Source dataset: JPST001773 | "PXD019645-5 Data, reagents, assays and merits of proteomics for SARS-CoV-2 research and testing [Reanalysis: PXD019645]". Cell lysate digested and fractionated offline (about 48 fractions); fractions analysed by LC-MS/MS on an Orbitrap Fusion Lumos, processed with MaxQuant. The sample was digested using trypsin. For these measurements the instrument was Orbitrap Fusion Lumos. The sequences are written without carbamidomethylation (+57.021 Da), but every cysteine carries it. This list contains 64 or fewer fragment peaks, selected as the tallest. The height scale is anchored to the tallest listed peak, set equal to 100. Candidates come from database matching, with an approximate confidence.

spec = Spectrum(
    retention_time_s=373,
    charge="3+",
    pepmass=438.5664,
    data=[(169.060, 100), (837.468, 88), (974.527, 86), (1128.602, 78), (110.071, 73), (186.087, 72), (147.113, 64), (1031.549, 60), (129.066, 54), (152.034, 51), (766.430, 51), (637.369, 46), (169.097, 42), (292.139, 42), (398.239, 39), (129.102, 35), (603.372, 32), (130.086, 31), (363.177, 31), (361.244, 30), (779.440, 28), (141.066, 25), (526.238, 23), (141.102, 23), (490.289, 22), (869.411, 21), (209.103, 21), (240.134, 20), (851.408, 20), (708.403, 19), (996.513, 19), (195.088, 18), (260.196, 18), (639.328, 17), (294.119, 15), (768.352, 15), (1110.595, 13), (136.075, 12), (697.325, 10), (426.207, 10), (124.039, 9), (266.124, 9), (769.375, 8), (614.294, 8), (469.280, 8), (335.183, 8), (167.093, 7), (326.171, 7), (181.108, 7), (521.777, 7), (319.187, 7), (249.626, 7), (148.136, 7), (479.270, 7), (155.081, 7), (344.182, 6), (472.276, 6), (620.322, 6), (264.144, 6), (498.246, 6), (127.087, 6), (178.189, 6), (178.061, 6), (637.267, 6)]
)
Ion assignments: 147.113 y1 +K, 260.196 y2 +L, 361.244 y3 +T, 490.289 y4 +E, 603.372 y5 +L, 766.430 y6 +Y, 837.468 y7 +A, 974.527 y8 +H, 1031.549 y9 +G, 1128.602 y10 +P, 186.087 b2 +GQ, 129.102 y1-H2O, 130.086 y1-NH3, 472.276 y4-H2O, 1110.595 y10-H2O, 620.322 y11-NH3²⁺, 169.060 b2-NH3, 127.087 internal-PG-CO, 155.081 internal-PG, 167.093 internal-GH-CO, 181.108 internal-HA-CO, 195.088 internal-GH, 209.103 internal-HA, 266.124 internal-GHA, 292.139 internal-PGH, 326.171 internal-LET-H2O, 344.182 internal-LET, 363.177 internal-PGHA, 526.238 internal-PGHAY, 639.328 internal-PGHAYL, 110.071 immonium H, 136.075 immonium Y
First choice: GQPGHAYLETLK
Confidence: 0.99
Also possible: none close
Elemental formula: C59H92N16O18
Calculated monoisotopic mass: 1312.6776 Da
Backbone bonds with an ion: 10 of 11